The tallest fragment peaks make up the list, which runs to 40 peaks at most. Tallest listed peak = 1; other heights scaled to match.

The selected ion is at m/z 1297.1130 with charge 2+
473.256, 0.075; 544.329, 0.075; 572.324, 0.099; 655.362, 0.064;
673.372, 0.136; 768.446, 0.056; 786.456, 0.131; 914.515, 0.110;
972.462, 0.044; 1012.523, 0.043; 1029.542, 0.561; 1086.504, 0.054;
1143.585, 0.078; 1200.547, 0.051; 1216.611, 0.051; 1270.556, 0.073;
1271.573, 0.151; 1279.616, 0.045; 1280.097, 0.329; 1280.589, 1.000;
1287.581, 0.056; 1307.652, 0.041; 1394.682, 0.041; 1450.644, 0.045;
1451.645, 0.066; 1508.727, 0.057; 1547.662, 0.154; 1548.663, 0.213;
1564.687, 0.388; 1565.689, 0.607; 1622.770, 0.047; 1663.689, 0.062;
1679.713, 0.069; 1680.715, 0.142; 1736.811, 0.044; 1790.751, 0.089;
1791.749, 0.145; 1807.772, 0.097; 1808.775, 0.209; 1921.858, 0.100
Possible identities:
#1 [TMT6plex]-ENVTIQDNYSNNNNNNNINR (prob. 99%)
PTMs: a TMT 6/10/11-plex tag on the N-terminus; Elemental formula: C101[13C]4H166N35[15N]O41; Bonds covered: 11 of 19; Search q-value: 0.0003; Source protein: Zinc finger protein, putative (PF3D7_1008100, Q8IJW2); Residues: 516-535; Organism: Plasmodium falciparum; Measured neutral mass: 2592.211 Da
Peak labels: 473.26: b2, 544.33: a3, 572.32: b3, 655.36: b4-H2O, 673.37: b4, 768.45: b5-H2O, 786.46: b5, 914.52: b6, 972.46: y8, 1012.52: b7-NH3, 1029.54: b7, 1086.50: y9, 1143.59: b8, 1200.55: y10, 1270.56: y11-NH3, 1287.58: y11, 1450.64: y12, 1451.65: y12 iso1, 1547.66: y13-NH3, 1548.66: y13-NH3 iso1, 1564.69: y13, 1565.69: y13 iso1, 1679.71: y14, 1790.75: y15-NH3, 1791.75: y15-NH3 iso1, 1807.77: y15, 1808.78: y15 iso1

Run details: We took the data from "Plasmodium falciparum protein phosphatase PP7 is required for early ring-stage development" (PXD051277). Organism of origin: Plasmodium falciparum 3D7. Recorded for this sample: strain: 3D7 DiCre PP7-HA:loxP; material: schizonts (saponin-lysed parasite pellet); medium: RPMI 1640 with Albumax II in human erythrocytes; extract: SMOAC phosphopeptide enrichment, basic reversed-phase fractionation; tmt channels: vehicle (DMSO) vs rapamycin-induced PP7 disruption, 5 each; fraction: fraction 4. The digest was prepared with trypsin. Acquisition: CID on Orbitrap Eclipse.